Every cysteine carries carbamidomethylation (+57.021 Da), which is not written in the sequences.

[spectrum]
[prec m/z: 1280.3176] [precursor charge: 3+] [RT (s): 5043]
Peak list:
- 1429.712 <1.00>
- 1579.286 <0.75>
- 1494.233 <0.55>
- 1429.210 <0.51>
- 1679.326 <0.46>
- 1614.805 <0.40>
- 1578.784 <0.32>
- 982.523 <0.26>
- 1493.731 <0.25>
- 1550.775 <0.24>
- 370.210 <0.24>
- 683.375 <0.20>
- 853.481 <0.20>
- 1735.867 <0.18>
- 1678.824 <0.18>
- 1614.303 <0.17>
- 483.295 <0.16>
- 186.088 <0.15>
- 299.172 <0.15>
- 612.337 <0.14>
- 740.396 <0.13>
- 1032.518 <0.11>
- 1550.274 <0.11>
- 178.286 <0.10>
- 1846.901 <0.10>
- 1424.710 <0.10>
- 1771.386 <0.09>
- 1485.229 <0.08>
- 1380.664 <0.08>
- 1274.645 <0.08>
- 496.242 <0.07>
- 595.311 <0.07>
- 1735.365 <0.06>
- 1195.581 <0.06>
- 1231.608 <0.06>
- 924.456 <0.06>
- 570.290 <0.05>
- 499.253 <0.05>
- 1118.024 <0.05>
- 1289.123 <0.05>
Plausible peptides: {"GQIAIEAGLEPLADLLWSDPSHTPEVAAAQYVYADK": "good, 90%"}
Mods: none; Elemental formula: C174H264N42O56; Calculated monoisotopic mass: 3837.9101 Da; Precursor mass error: +5.4 ppm; Source protein: Protein YhgF (yhgF, P46837); Organism: Escherichia coli; Measured neutral mass: 3837.931 Da; Stretches of unproven order: G1-Q2, P11-L16, W17-D19, P20-T23, P24-Y31, Y33-K36
Peak labels: 186.088 [b2], 299.172 [b3], 370.210 [b4], 483.295 [b5], 496.242 [y4], 595.311 [y5], 612.337 [b6], 683.375 [b7], 740.396 [b8], 853.481 [b9], 982.523 [b10], 1118.024 [y20++], 1274.645 [precursor-NH3+++], 1424.710 [y13], 1429.210 [y26++], 1429.712 [y26++ isotope], 1485.229 [y27-NH3++], 1493.731 [y27++], 1494.233 [y27++ isotope], 1550.274 [y28++], 1550.775 [y28++ isotope], 1578.784 [y29++], 1579.286 [y29++ isotope], 1614.303 [y30++], 1614.805 [y30++ isotope], 1678.824 [y31++], 1679.326 [y31++ isotope], 1735.365 [y32++], 1735.867 [y32++ isotope], 1846.901 [y17]

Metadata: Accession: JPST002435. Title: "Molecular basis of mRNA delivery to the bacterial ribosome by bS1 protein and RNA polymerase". The sample material stems from Escherichia coli. Recorded for this sample: fraction: peptide SEC fraction 5. Digested with trypsin. Instrument: Orbitrap Fusion Lumos, HCD.